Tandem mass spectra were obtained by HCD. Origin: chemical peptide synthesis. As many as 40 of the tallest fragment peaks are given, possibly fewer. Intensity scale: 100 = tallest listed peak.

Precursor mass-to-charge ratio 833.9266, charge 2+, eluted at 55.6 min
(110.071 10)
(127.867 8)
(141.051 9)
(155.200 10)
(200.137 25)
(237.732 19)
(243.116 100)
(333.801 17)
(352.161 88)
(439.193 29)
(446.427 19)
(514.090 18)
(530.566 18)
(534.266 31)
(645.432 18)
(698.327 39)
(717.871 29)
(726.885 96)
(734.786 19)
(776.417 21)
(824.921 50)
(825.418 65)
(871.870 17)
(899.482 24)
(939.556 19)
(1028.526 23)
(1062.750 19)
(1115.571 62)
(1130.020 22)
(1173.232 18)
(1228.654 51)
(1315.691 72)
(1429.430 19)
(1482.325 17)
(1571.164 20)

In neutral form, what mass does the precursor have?
Applying (m/z − 1.00728) × 2 yields 1665.839 Da.

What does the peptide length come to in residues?
A total of 14 residues.

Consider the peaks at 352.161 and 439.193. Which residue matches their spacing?
gap=87.032; residue=serine (S); residue mass=87.032

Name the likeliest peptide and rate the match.
- DVHSLSEYFSLLTR [99%]

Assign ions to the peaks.
1028.526 = y_8, 1115.571 = y_9, 1228.654 = y_10, 1315.691 = y_11, 726.885 = y_12^2+, 776.417 = y_13^2+, 352.161 = b_3, 439.193 = b_4, 717.871 = y_12-H2O^2+, 534.266 = b_5-H2O, 824.921 = precursor-H2O^2+, 825.418 = precursor-NH3^2+, 110.071 = imm H

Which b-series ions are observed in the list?
b3 and b4.